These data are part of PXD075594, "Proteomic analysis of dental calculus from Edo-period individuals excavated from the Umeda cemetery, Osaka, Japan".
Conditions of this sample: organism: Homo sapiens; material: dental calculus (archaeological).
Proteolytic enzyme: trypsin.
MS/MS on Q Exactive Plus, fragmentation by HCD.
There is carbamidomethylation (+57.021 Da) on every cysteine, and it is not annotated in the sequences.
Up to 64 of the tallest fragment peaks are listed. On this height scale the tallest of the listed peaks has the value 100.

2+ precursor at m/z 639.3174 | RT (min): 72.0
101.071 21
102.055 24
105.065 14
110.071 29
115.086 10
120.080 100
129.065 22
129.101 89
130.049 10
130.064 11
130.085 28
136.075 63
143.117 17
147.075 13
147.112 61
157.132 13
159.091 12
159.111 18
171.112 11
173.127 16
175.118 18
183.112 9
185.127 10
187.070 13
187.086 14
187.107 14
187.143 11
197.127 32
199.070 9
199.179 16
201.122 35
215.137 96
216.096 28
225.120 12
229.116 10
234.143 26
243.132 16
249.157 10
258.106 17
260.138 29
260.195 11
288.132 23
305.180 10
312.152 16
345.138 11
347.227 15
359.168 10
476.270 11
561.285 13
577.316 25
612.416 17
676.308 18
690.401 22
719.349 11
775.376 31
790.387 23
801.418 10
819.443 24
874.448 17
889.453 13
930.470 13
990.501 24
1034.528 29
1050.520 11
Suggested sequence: TWTVAADDLASK (confidence 0.90)
Modifications: none
Chemical formula: C56H88N14O20
Precursor error: -7.6 ppm
Share of listed intensity explained: 25%
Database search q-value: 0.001
Stretches of unproven order: T1-W2, A6-L9
Assigned peaks: 129.101 = y1-H2O, 130.085 = y1-NH3, 147.112 = y1, 159.091 = Imm-W, 234.143 = y2, 260.138 = a2, 288.132 = b2, 305.180 = y3, 719.349 = y7, 790.387 = y8, 889.453 = y9, 990.501 = y10